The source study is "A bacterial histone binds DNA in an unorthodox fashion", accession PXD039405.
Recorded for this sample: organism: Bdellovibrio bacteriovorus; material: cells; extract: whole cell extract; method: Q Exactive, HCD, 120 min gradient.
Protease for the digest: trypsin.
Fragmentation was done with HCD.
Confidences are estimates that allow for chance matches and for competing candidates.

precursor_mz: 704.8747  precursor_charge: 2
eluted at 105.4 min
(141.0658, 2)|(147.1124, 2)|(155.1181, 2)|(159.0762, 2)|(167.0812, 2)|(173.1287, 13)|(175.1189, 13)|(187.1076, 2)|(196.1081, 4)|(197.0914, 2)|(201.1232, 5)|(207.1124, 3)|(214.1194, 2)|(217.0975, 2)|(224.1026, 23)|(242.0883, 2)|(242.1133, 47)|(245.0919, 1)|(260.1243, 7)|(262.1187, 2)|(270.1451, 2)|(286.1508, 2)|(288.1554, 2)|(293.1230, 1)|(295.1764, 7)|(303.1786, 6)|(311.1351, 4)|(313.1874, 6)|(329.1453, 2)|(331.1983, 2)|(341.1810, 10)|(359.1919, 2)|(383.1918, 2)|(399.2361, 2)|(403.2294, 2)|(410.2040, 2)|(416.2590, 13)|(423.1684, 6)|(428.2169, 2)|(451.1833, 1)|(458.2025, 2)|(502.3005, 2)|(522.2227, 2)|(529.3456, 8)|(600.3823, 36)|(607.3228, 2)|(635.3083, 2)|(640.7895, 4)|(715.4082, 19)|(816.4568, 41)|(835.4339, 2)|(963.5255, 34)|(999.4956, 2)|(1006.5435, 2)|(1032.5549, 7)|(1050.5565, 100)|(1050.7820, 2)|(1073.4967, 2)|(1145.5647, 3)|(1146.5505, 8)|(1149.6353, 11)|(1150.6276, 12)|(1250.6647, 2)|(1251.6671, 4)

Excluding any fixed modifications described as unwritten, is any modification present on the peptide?
No modification to report.

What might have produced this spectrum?
GTTVSFTDAIIQR
How sure: 99%

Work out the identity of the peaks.
b2-H2O	141.0658
b2	159.0762
TV-CO internal	173.1287
y1	175.1189
VS internal	187.1076
TV internal	201.1232
b3-H2O	242.1133
b3	260.1243
TVS-H2O internal	270.1451
y2-NH3	286.1508
TVS internal	288.1554
y2	303.1786
a4	331.1983
b4-H2O	341.1810
b4	359.1919
y3-NH3	399.2361
y3	416.2590
b5-H2O	428.2169
SFTD internal	451.1833
y4	529.3456
y5	600.3823
y6	715.4082
y7	816.4568
y8	963.5255
y9-H2O	1032.5549
y9	1050.5565
y10	1149.6353
y11	1250.6647

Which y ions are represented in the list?
y1, y2, y3, y4, y5, y6, y7, y8, y9, y10 and y11.

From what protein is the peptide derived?
Isocitrate dehydrogenase (B9G79_12465, A0A1Z3NA21, Bdellovibrio bacteriovorus), residues 318 to 330.

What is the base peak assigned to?
The peak at m/z 1050.5565 is y9: the last 9 residues (SFTDAIIQR), charge 1+.